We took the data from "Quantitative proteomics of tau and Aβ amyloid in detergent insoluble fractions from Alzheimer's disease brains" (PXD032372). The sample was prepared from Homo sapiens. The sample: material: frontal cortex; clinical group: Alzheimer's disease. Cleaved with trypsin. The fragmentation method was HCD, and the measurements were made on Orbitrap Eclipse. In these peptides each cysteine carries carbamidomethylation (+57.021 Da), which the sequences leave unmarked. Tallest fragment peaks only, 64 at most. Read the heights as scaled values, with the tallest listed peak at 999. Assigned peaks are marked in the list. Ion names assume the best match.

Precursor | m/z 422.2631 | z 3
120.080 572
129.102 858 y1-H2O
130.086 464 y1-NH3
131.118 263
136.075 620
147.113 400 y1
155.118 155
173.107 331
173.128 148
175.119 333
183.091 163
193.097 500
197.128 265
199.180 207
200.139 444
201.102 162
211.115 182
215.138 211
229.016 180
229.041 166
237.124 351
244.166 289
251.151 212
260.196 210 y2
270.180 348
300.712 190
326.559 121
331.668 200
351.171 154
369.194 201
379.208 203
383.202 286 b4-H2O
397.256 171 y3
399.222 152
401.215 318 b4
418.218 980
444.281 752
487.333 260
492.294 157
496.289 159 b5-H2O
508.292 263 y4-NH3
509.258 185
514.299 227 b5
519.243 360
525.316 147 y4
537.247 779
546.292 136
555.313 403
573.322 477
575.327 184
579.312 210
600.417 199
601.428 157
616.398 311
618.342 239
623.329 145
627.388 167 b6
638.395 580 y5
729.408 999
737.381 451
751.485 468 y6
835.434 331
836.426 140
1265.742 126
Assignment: KGNTLLLQHLK
Confidence: almost certain, 99%
PTMs: none
Chemical formula: C57H101N17O15
Calculated monoisotopic mass: 1263.7663 Da
Intensity explained: 24%
Bonds covered: 7 of 10
Protein: Ubiquitin-conjugating enzyme E2 Q1 (UBE2Q1, Q7Z7E8)
Location: 140-150
Order not fixed by the main ion series: K1-T4